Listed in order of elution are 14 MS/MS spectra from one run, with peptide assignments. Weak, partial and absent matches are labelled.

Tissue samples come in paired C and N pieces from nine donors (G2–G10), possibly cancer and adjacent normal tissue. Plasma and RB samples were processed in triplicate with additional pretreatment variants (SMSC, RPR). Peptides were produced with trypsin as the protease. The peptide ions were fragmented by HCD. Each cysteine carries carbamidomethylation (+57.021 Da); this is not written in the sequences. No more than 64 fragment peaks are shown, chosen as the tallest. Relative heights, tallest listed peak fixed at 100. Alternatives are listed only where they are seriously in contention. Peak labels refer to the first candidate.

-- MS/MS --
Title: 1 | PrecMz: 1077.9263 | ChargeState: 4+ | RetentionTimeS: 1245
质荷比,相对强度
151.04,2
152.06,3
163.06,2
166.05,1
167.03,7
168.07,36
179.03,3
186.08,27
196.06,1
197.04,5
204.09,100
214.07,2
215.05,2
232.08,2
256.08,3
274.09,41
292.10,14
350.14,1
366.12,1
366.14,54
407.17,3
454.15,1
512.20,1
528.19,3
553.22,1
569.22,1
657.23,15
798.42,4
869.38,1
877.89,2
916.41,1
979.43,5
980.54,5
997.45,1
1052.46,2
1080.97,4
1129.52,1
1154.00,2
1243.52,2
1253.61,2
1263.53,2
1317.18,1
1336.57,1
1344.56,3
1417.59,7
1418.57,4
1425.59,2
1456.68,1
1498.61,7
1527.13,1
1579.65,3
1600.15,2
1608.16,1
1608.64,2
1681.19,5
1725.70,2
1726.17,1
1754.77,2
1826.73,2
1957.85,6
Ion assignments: no assignments
Proposed peptides: no peptide assigned
Precursor neutral mass: 4307.676 Da

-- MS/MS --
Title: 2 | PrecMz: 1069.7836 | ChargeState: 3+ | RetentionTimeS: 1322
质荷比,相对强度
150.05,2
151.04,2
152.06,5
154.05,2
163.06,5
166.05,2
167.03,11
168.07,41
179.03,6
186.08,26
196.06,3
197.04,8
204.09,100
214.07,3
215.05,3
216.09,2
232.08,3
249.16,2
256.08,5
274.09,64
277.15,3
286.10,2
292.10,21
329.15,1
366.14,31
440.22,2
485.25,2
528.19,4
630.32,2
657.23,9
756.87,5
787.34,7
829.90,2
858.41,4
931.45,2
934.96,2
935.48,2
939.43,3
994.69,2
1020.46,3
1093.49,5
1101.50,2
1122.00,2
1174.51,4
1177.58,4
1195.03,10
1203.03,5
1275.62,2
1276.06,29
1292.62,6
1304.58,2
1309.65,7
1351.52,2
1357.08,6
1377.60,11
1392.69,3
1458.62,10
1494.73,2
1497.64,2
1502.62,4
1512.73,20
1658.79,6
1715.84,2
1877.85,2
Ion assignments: y4+ 485.25, b2+ +YL 277.15, b3+ +Y 440.22, a2+ 249.16, HexNAc-2H2O 168.07, HexNAc-H2O 186.08, HexNAc 204.09, NeuAc-H2O 274.09, NeuAc 292.10, HexHexNAc 366.14, Hex2HexNAc 528.19, HexHexNAcNeuAc 657.23, Y1++ 756.87, Y1+Fuc++ 829.90, Y2++ 858.41, Y2+Fuc++ 931.45, Y3++ 939.43, Y4++ 1020.46, Y5++ 1101.50, Y0+ 1309.65, Y1+ 1512.73, Y1+Fuc+ 1658.79, Y2+ 1715.84, Y3+ 1877.85
Proposed peptides:
1) YLYLASN(HexNAc4Hex4Fuc1NeuAc1)HSNK	fairly confident, 90%
Precursor neutral mass: 3206.329 Da

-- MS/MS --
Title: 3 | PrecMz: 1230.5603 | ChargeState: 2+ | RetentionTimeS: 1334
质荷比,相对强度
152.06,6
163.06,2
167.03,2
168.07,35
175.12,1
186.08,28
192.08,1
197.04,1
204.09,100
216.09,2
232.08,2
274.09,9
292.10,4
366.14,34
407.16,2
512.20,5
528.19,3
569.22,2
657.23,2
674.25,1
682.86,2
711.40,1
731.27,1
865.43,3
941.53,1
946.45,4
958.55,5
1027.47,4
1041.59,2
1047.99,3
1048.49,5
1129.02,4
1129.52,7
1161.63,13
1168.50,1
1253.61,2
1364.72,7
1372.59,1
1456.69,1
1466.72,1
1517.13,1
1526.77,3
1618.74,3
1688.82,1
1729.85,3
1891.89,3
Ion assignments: no assignments
Proposed peptides: unknown
Precursor neutral mass: 2459.106 Da

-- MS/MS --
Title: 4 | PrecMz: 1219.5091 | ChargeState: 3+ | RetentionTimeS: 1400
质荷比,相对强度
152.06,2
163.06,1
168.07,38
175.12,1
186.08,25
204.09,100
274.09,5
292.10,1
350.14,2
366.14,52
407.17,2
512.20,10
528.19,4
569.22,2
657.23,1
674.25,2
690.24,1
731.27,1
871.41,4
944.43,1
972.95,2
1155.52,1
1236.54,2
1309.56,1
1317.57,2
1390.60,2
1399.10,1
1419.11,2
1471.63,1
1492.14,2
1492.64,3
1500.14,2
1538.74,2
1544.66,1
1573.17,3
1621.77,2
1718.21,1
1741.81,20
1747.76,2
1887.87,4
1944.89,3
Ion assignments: no assignments
Proposed peptides: none found
Precursor neutral mass: 3655.505 Da

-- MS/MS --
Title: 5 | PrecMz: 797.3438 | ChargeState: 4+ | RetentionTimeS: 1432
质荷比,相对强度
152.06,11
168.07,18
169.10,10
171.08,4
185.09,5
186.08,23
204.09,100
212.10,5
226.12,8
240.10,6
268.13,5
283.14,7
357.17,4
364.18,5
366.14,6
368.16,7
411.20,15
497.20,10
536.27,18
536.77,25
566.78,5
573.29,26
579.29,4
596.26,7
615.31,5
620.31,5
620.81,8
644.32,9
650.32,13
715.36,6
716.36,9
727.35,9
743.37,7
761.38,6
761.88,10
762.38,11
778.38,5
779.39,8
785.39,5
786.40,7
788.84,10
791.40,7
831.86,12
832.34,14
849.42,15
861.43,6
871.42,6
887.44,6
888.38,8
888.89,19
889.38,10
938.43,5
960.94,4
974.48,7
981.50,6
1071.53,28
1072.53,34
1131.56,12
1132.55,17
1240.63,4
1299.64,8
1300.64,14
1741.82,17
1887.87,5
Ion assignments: no assignments
Proposed peptides: no confident match
Precursor neutral mass: 3185.346 Da

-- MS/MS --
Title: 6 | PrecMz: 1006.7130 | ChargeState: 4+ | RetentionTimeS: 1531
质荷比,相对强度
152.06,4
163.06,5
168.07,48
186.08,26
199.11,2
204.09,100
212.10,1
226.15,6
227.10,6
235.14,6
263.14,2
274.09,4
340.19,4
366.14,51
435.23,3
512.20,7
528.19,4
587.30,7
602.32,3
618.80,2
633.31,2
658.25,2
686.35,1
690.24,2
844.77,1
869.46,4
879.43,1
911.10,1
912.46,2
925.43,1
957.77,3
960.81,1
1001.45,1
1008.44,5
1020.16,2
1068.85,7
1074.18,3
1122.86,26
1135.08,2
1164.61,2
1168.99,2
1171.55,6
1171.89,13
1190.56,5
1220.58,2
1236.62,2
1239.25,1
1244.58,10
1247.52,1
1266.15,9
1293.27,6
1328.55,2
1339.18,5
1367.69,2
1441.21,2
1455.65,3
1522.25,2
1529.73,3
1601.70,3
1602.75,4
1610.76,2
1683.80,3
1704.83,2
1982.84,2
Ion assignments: no assignments
Proposed peptides: no reliable match
Precursor neutral mass: 4022.823 Da

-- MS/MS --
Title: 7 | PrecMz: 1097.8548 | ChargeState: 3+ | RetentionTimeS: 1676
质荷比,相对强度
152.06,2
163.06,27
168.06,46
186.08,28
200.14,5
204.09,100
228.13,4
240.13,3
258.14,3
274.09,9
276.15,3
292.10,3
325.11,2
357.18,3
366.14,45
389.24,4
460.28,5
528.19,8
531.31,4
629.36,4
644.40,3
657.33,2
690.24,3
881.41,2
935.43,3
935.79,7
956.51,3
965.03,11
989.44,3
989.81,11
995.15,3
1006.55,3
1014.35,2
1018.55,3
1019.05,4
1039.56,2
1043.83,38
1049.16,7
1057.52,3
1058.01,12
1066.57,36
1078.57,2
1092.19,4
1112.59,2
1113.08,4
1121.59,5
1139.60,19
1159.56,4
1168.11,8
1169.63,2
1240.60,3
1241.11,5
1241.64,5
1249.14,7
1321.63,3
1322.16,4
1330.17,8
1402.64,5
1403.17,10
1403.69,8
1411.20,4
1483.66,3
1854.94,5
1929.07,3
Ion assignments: y2+ +EK 276.15, y3+ +L 389.24, y4+ +A 460.28, y5+ +A 531.31, y6+ +L 644.40, b2+ +NL 228.13, b3+ +E 357.18, y2-H2O+ 258.14, a2+ 200.14, HexNAc-2H2O 168.06, HexNAc-H2O 186.08, HexNAc 204.09, HexHexNAc 366.14, Hex2HexNAc 528.19, Y0++ 965.03, Y1++ 1066.57, Y1+Fuc++ 1139.60, Y2++ 1168.11, Y3++ 1249.14, Y4++ 1330.17, Y5++ 1411.20, Y0+ 1929.07
Proposed peptides:
1) NLEKNSTKQEILAALEK, glycosylated (about 1362 Da of glycan, composition uncertain)	fairly confident, 90%
Precursor neutral mass: 3290.543 Da

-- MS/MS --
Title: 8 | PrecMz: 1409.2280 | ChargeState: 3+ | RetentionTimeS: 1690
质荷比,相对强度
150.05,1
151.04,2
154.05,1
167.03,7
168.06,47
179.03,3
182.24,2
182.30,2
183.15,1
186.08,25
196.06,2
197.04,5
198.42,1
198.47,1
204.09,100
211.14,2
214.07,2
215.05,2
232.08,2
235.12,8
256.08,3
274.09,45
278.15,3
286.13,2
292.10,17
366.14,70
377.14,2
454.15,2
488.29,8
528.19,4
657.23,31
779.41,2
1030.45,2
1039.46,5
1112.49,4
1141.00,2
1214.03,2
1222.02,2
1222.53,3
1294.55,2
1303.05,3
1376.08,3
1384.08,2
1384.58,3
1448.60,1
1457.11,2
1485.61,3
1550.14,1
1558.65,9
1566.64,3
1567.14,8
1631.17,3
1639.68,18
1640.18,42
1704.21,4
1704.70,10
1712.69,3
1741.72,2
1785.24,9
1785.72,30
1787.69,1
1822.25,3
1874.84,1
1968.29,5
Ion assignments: y2+ +MK 278.15, y4+ +PL 488.29, y6+ +YQ 779.41, b2+ +HP 235.12, b3-H2O+ 377.14, HexNAc-2H2O 168.06, HexNAc-H2O 186.08, HexNAc 204.09, NeuAc-H2O 274.09, NeuAc 292.10, HexHexNAc 366.14, Hex2HexNAc 528.19, HexHexNAcNeuAc 657.23, Y1++ 1039.46, Y1+Fuc++ 1112.49, Y2++ 1141.00, Y2+Fuc++ 1214.03, Y3++ 1222.02, Y4++ 1303.05, Y5++ 1384.08, Y0+ 1874.84, internal PL-CO 183.15, internal PL 211.14, Y3++ iso1 1222.53, Y5++ iso1 1384.58
Proposed peptides:
1) HPCN(HexNAc4Hex5Fuc1NeuAc2)ITEEDYQPLMK	fairly confident, 90%
Precursor neutral mass: 4224.662 Da

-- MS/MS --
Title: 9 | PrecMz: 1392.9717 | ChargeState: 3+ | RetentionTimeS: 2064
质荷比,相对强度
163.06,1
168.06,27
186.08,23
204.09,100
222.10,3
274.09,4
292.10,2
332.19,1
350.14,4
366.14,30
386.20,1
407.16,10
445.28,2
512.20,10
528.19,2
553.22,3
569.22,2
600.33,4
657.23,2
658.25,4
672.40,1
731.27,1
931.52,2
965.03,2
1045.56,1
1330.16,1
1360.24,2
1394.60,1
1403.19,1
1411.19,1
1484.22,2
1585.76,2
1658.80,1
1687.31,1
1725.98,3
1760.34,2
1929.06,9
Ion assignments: y3+ +GQK 332.19, y4+ +L 445.28, y7+ +GAV 672.40, y10+ +GTT 931.52, y11+ +N 1045.56, HexNAc-2H2O 168.06, HexNAc-H2O 186.08, HexNAc 204.09, NeuAc-H2O 274.09, NeuAc 292.10, HexHexNAc 366.14, HexHexNAcFuc 512.20, Hex2HexNAc 528.19, HexHexNAcNeuAc 657.23, Y1++ 965.03, Y0+ 1725.98, Y1+ 1929.06
Proposed peptides:
1) GLNIALVNGTTGAVLGQK, glycosylated (about 2450 Da of glycan, composition uncertain), taking the precursor as the M+1 isotope peak	fairly confident, 90%
Precursor neutral mass: 4175.893 Da

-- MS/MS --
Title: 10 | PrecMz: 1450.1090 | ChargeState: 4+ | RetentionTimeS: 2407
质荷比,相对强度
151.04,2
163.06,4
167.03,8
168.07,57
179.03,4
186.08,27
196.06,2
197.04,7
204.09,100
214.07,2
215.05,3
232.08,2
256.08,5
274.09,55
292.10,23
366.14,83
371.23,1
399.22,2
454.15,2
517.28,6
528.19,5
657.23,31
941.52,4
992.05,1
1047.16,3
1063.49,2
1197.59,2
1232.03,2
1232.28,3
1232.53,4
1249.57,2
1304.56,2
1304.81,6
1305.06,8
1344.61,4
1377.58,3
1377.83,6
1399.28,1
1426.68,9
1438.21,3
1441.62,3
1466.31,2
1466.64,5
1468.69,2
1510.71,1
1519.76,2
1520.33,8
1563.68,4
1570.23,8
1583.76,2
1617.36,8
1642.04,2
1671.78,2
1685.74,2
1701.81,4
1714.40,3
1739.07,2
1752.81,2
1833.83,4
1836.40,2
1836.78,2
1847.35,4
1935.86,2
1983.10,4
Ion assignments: no assignments
Proposed peptides: unknown
Precursor neutral mass: 5796.407 Da

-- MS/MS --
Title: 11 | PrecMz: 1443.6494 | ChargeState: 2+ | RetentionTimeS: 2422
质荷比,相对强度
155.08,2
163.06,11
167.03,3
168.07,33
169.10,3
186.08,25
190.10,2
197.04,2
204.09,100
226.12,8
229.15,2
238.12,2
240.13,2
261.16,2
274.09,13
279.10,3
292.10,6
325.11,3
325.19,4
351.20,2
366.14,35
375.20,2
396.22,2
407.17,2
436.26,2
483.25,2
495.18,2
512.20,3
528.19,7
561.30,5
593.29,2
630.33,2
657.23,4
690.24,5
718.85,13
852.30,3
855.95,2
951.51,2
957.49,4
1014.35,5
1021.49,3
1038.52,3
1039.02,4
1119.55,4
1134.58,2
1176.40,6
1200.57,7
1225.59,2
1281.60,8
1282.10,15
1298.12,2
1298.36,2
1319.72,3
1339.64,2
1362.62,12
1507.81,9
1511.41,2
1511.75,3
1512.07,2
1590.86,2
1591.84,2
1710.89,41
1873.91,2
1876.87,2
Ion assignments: y2+ +NK 261.16, b2+ +YD 279.10, b9+ 1021.49, b10+ +I 1134.58, HexNAc-2H2O 168.07, HexNAc-H2O 186.08, HexNAc 204.09, HexHexNAc 366.14, Hex2HexNAc 528.19, Y1++ 855.95, Y2++ 957.49, Y3++ 1038.52, Y4++ 1119.55, Y5++ 1200.57, Y0+ 1507.81, Y1+ 1710.89, internal PA 169.10, internal INF 375.20, internal PASIN 483.25, internal PASINF 630.33, Y3++ iso1 1039.02
Proposed peptides:
1) YDLPASINFILNK, glycosylated (about 1378 Da of glycan, composition uncertain)	fairly confident, 90%
Precursor neutral mass: 2885.284 Da

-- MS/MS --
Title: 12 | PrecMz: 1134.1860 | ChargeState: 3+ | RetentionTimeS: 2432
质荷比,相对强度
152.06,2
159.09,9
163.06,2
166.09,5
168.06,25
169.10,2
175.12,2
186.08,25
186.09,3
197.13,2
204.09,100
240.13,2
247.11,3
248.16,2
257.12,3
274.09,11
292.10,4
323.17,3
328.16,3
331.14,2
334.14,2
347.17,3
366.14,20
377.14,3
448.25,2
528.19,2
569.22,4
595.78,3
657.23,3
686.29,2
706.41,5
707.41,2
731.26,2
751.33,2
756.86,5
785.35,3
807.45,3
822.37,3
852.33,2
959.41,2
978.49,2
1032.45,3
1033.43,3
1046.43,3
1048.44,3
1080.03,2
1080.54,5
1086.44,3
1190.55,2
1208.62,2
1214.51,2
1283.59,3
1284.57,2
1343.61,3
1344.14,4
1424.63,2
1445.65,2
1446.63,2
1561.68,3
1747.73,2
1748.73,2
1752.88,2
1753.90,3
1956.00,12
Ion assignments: y2+ +TK 248.16, y6+ 706.41, y7+ +T 807.45, b3+ +AFQ 347.17, y4-NH3++ 240.13, HexNAc-2H2O 168.06, HexNAc-H2O 186.08, HexNAc 204.09, HexHexNAc 366.14, Hex2HexNAc 528.19, Y2++ 1080.03, Y1+ 1956.00, imm. W 159.09, Y2++ iso1 1080.54
Proposed peptides:
1) AFQLWSNVTPLTFTK with an N-glycan of about 1648 Da, composition not settled	fairly confident, 90%
Precursor neutral mass: 3399.536 Da

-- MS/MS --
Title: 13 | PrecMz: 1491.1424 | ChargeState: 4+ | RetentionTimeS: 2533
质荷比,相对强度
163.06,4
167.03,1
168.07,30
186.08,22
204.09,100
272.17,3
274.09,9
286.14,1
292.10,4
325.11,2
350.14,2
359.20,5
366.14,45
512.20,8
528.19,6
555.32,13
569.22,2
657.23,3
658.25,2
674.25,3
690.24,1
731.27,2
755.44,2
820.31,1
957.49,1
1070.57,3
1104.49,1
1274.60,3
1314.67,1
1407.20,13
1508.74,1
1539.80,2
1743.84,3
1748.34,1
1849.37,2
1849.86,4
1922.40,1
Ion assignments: no assignments
Proposed peptides: no confident match
Precursor neutral mass: 5960.540 Da

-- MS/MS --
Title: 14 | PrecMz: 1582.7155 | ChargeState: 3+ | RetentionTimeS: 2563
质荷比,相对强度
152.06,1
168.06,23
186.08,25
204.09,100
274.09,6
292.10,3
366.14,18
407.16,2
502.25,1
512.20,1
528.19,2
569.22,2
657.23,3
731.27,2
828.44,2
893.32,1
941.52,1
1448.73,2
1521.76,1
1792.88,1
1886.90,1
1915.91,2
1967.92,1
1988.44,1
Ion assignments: no assignments
Proposed peptides: unknown
Precursor neutral mass: 4745.125 Da